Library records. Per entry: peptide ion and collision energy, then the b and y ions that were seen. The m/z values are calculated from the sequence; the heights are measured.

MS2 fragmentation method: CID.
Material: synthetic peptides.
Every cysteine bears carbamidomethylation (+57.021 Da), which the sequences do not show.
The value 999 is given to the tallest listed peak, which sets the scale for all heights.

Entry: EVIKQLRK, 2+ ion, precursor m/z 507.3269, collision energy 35
442.806=999 = y7^2,
434.274=779 = b7^2,
544.357=519 = y4,
393.271=480 = y6^2,
672.452=330 = y5,
416.298=200 = y3,
785.536=170 = y6,
229.118=130 = b2,
867.541=120 = b7,
336.729=100 = y5^2,
303.214=60 = y2,
342.202=40 = b3,
598.356=30 = b5,
470.297=20 = b4,
272.682=10 = y4^2,
711.440=10 = b6

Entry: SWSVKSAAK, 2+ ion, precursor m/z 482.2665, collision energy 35
690.414=999 = y7,
274.119=300 = b2,
603.382=160 = y6,
345.711=150 = y7^2,
438.751=120 = y8^2,
376.219=110 = y4,
504.314=110 = y5,
817.420=110 = b8,
361.151=50 = b3,
460.219=40 = b4,
147.113=30 = y1,
746.383=30 = b7,
218.150=20 = y2,
188.613=10 = y4^2,
289.187=10 = y3,
675.346=10 = b6

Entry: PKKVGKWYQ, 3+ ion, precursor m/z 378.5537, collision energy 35
494.292=999 = b8^2,
412.761=629 = b7^2,
518.801=370 = y8^2,
147.076=330 = y1,
454.753=190 = y7^2,
510.340=160 = b5,
226.155=130 = b2,
354.250=100 = b3,
312.661=90 = y4^2,
227.163=80 = b4^2,
681.336=80 = y5,
310.140=60 = y2,
319.721=60 = b6^2,
453.318=60 = b4,
390.706=50 = y6^2,
780.404=50 = y6,
496.219=40 = y3,
638.435=40 = b6,
177.629=20 = b3^2,
341.171=20 = y5^2,
624.314=20 = y4,
908.499=20 = y7

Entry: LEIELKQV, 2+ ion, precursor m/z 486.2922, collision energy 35
729.451=999 = y6,
243.134=739 = b2,
726.440=330 = b6,
616.366=320 = y5,
427.753=300 = b7^2,
854.498=300 = b7,
598.345=260 = b5,
356.218=200 = b3,
374.240=170 = y3,
246.145=160 = y2,
365.229=130 = y6^2,
244.166=70 = y4^2,
858.493=40 = y7,
429.750=30 = y7^2,
363.723=20 = b6^2

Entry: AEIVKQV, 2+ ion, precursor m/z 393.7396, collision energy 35
586.392=999 = y5,
201.087=519 = b2,
473.308=420 = y4,
314.171=220 = b3,
669.393=170 = b6,
374.240=160 = y3,
413.239=110 = b4,
293.700=90 = y5^2,
335.200=90 = b6^2,
541.334=40 = b5,
246.145=30 = y2,
358.221=30 = y6^2,
118.086=20 = y1

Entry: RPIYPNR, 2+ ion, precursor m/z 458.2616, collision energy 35
759.415=999 = y6,
741.404=989 = b6,
175.119=569 = y1,
380.211=480 = y6^2,
530.309=480 = b4,
254.161=180 = b2,
549.278=170 = y4,
662.362=160 = y5,
367.245=130 = b3,
386.215=130 = y3,
627.361=110 = b5,
371.206=80 = b6^2,
289.162=40 = y2,
275.143=30 = y4^2,
314.184=20 = b5^2

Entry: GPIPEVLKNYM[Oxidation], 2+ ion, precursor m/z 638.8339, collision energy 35
505.255=999 = y8^2,
1009.502=589 = y8,
610.323=300 = y10^2,
571.254=110 = y4,
268.166=70 = b3,
684.339=70 = y5,
593.329=60 = b6,
706.413=60 = b7,
561.797=50 = y9^2,
783.407=50 = y6,
1111.615=40 = b10,
834.508=30 = b8,
912.450=30 = y7,
329.117=20 = y2,
494.261=20 = b5,
443.159=10 = y3,
556.311=10 = b10^2

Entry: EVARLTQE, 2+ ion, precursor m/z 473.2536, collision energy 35
276.119=999 = y2,
148.060=666 = y1,
377.167=666 = y3,
717.389=666 = y6,
456.257=555 = b4,
798.447=555 = b7,
359.198=333 = y6^2,
490.251=333 = y4,
670.388=333 = b6,
229.118=222 = b2,
285.174=222 = b5^2,
399.727=222 = b7^2,
569.341=222 = b5,
646.352=222 = y5,
408.732=111 = y7^2

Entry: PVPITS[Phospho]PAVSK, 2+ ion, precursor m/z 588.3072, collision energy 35
490.247=999 = y9^2,
979.486=579 = y9,
539.781=509 = y10^2,
197.128=90 = b2,
501.303=60 = y5,
441.720=50 = y8^2,
769.349=40 = y7,
882.433=30 = y8,
234.145=20 = y2,
508.313=20 = b5,
942.470=20 = b9,
333.213=10 = y3,
407.265=10 = b4

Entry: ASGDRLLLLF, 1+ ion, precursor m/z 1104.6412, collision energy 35
774.524=999 = y6,
939.562=579 = b9,
826.478=240 = b8,
487.226=110 = b5,
713.394=90 = b7,
946.572=60 = y8,
600.310=40 = b6,
889.551=20 = y7,
1033.604=20 = y9

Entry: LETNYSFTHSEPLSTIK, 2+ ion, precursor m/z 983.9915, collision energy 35
862.928=999 = y15^2,
658.413=769 = y6,
1309.570=689 = b11,
1112.595=629 = y10,
1346.695=629 = y12,
874.488=529 = y8,
1011.547=529 = y9,
1259.663=360 = y11,
1093.495=230 = b9,
812.404=190 = y14^2,
854.397=190 = b15^2,
1519.706=180 = b13,
787.456=140 = y7,
1180.527=130 = b10,
755.383=120 = y13^2,
1509.758=110 = y13,
448.277=100 = y4,
855.388=90 = b7,
956.436=90 = b8,
621.288=80 = b5,
673.851=70 = y12^2,
803.873=70 = b14^2,
927.449=70 = y16^2,
1606.738=70 = b14,
361.245=60 = y3,
760.357=60 = b13^2,
1820.870=60 = b16,
703.815=40 = b12^2,
708.320=40 = b6,
1707.786=40 = b15,
561.361=30 = y5,
630.335=30 = y11^2,
910.939=30 = b16^2,
1724.849=30 = y15,
458.225=20 = b4,
655.288=20 = b11^2,
1623.801=20 = y14,
556.801=10 = y10^2,
1406.622=10 = b12

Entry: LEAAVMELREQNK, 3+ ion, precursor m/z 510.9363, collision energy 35
644.838=999 = y11^2,
709.359=120 = y12^2,
243.134=110 = b2,
609.319=110 = y10^2,
573.800=80 = y9^2,
524.266=50 = y8^2,
314.171=20 = b3,
394.225=20 = y6^2,
385.208=10 = b4

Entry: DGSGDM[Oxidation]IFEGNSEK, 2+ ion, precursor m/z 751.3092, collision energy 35
810.363=999 = y7,
534.252=549 = y5,
663.294=549 = y6,
692.256=290 = b7,
923.447=290 = y8,
665.285=260 = y12^2,
968.367=230 = b9,
839.324=190 = b8,
1070.482=190 = y9,
535.745=140 = y9^2,
693.796=130 = y13^2,
621.769=110 = y11^2,
1242.531=100 = y11,
363.187=90 = y3,
579.172=80 = b6,
1139.431=70 = b11,
432.136=60 = b5,
477.230=60 = y4,
1185.509=60 = y10,
276.155=40 = y2,
1355.506=40 = b13,
1025.388=30 = b10,
1226.463=30 = b12,
260.088=20 = b3,
593.258=20 = y10^2

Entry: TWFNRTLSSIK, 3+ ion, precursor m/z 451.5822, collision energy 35
533.306=999 = y9^2,
288.134=130 = b2,
260.197=90 = y2,
626.346=60 = y10^2,
460.243=30 = b7^2,
434.261=20 = y4,
547.345=10 = y5